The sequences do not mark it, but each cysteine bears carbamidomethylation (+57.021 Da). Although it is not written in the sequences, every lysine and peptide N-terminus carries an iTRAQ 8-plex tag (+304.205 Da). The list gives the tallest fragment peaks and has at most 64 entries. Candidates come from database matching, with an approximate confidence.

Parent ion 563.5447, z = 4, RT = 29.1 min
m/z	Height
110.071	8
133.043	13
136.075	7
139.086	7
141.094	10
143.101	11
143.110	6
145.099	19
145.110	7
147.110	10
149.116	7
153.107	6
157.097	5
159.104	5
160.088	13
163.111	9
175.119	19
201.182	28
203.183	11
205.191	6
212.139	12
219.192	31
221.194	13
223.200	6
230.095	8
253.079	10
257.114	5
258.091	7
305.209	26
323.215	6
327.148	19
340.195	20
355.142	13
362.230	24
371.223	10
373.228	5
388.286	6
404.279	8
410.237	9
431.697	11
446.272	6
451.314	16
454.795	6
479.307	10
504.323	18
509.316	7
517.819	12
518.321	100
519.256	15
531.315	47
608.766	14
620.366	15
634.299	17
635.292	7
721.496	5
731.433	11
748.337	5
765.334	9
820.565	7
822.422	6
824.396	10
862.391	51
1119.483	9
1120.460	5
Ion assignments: immonium C(cam) = 133.043 | y(1) = 175.119 | int PPC = 355.142 | b(1) = 362.230 | y(7)(2+) = 431.697 | b(5)-18(2+) = 509.316 | b(5)(2+) = 518.321 | y(10)(2+) = 608.766 | y(5) = 634.299 | y(6) = 765.334 | y(7) = 862.391 | y(9) = 1119.483
Best hit: GPSGKPPCPMDCAIR (secure)
Mods: only the fixed ones; Formula: C81[13C]14H159N27[15N]2O27S3; Share of listed intensity explained: 33%; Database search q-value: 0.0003; Precursor neutral mass: 2250.150 Da

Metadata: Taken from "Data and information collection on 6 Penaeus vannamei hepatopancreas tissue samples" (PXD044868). The biological material was derived from Penaeus vannamei. Shrimp (Penaeus vannamei) were injected with dsRNA against interferon regulatory factor (PvIRF) or control EGFP dsRNA, then infected with white spot syndrome virus 12 h later. Hepatopancreas was collected 12 h after infection, pooled into three subgroups per group, and profiled by iTRAQ quantitative proteomics. The sample: material: hepatopancreas; treatment: white spot syndrome virus infection; time: 12 h post infection. Protease: trypsin. The instrument used was Q Exactive HF.